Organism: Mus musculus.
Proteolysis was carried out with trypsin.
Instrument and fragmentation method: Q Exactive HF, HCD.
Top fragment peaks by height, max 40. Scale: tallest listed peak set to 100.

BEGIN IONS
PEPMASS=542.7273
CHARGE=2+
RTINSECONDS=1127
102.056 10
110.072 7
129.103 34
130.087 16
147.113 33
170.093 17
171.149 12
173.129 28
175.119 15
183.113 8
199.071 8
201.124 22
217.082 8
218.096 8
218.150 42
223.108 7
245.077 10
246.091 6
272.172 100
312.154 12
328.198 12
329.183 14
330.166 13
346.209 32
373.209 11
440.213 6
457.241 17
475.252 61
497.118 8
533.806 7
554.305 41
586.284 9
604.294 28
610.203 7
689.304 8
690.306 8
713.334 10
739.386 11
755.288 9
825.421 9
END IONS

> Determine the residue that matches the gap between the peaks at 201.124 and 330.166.
Gap: 129.042 | Match: glutamate (E) | Residue mass: 129.043

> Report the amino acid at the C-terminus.
Lysine (K).

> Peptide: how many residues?
Residue count: 9.

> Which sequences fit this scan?
LSEC[+47.9847]EEQAK (fairly high)

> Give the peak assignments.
[(102.056, "E immonium"), (129.103, "y(1)-H2O+"), (130.087, "y(1)-NH3+"), (147.113, "y(1)+"), (173.129, "a(2)+"), (183.113, "b(2)-H2O+"), (199.071, "internal SE-H2O"), (201.124, "b(2)+"), (217.082, "internal SE"), (218.150, "y(2)+"), (312.154, "b(3)-H2O+"), (328.198, "y(3)-H2O+"), (329.183, "y(3)-NH3+"), (330.166, "b(3)+"), (346.209, "y(3)+"), (457.241, "y(4)-H2O+"), (475.252, "y(4)+"), (497.118, "internal SEC[+47.9847]E"), (586.284, "y(5)-H2O+"), (604.294, "y(5)+"), (610.203, "b(5)+"), (755.288, "y(6)+")]

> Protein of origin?
Staphylococcal nuclease domain-containing protein 1 (Snd1, Q78PY7), residues 149 to 157.